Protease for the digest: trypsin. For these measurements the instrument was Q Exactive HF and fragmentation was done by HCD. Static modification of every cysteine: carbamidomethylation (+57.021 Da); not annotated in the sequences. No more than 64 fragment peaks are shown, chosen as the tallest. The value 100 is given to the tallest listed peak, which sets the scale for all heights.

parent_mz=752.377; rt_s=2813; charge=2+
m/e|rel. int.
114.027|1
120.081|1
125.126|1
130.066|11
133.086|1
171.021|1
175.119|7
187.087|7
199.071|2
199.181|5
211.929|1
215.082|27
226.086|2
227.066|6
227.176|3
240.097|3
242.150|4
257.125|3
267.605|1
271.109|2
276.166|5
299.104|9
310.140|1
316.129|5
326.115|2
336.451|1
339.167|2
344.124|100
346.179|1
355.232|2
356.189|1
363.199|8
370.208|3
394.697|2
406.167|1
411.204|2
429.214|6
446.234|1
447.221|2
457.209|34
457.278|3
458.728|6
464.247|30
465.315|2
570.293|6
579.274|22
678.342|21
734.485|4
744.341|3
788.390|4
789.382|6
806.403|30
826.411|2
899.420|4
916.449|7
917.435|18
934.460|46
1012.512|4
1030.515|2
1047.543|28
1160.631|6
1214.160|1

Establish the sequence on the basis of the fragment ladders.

The 2+ precursor at m/z 752.377 corresponds to a neutral mass of 1502.739 Da.

In the y series, reading runs from the C-terminus and begins at water plus a proton (19.018):
y1 175.119: +156.101 = R
y2 276.166: +101.047 = T
y3 363.199: +87.033 = S
y4 464.247: +101.048 = T
y5 579.274: +115.027 = D
y6 678.342: +99.068 = V
y7 806.403: +128.061 = Q
y8 934.460: +128.057 = Q
y9 1047.543: +113.083 = L/I
y10 1160.631: +113.088 = L/I
Remainder from the last y ion to MH+: 343.12 = residues left unassigned

The b-ion series, read from the N-terminus, with a start of 1.007 (one proton):
b1 215.082: +214.075 = W with the terminal +27.99
b2 344.124: +129.042 = E
b3 457.209: +113.085 = L/I
b4 570.293: +113.084 = L/I
b6 826.411: +256.118 = perhaps Q + Q

The peptide comes out as [Formyl]-WELLQQVDTSTR, calculated mass 1502.737 Da. Telling L from I takes more than these masses.

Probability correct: 0.90
Peak annotations: 344.124 b2, 934.460 y8, 457.209 b3, 806.403 y7, 464.247 y4, 1047.543 y9, 215.082 b1, 579.274 y5, 678.342 y6, 917.435 y8-17, 363.199 y3, 916.449 y8-18, 175.119 y1, 187.087 a1, 570.293 b4, 429.214 a3, 1160.631 y10, 789.382 y7-17, 458.728 y8-18^2+, 316.129 a2, 199.181 internal LL-28, 276.166 y2, 242.150 internal LQ, 788.390 y7-18, 227.176 internal LL, 257.125 internal QQ, 370.208 internal LQQ, 1030.515 y9-17, 447.221 y4-17, 355.232 internal LLQ, 326.115 b2-18, 826.411 b6, 394.697 y7-18^2+, 446.234 y4-18